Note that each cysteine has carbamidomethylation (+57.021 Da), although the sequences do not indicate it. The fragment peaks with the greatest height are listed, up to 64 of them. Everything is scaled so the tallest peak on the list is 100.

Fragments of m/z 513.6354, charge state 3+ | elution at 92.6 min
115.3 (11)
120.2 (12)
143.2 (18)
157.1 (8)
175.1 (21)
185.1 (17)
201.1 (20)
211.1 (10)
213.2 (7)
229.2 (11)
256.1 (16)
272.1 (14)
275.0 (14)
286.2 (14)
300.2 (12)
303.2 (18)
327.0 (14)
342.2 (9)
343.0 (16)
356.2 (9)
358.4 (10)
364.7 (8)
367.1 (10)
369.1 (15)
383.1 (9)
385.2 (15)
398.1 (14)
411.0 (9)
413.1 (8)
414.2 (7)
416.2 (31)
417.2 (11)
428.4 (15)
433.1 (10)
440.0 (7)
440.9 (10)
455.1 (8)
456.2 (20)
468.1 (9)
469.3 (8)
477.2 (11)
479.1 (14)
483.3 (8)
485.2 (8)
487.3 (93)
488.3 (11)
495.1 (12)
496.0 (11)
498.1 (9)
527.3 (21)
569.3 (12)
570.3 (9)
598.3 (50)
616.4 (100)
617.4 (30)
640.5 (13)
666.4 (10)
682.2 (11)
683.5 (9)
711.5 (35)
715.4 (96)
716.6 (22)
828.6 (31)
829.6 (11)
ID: AALAEAALIVEAIQR
Probability: 99%
Elemental formula: C68H119N19O21 | Calculated mass: 1537.8828 Da | Explained intensity: 60% | Cleavages seen: 12 of 14 | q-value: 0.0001 | Neutral mass: 1537.884 Da | Residues the ladder does not order: A4-E5
Interpreted peaks: y5 616.4 | y6 715.4 | y4 487.3 | b7 598.3 | b8 711.5 | y7 828.6 | y3 416.2 | y5 13C 617.4 | y6 13C 716.6 | y1 175.1 | b6 527.3 | b5 456.2 | y2 303.2 | b2 143.2 | b3 256.1 | y2-NH3 286.2 | y3 13C 417.2 | y7 13C 829.6 | y4 13C 488.3 | y6 2+ 358.4 | b8 2+ 356.2 | y1-H2O 157.1 | b9 2+ 413.1

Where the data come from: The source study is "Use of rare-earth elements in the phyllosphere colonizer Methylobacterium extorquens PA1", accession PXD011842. The sample material stems from Methylorubrum extorquens PA1. Sample details: strain: PA1; material: bacterial cells; setting: in planta (Arabidopsis thaliana phyllosphere). The enzyme used for digestion was trypsin. Instrument: Orbitrap Fusion, HCD. Fragment tolerance: 0.5 m/z.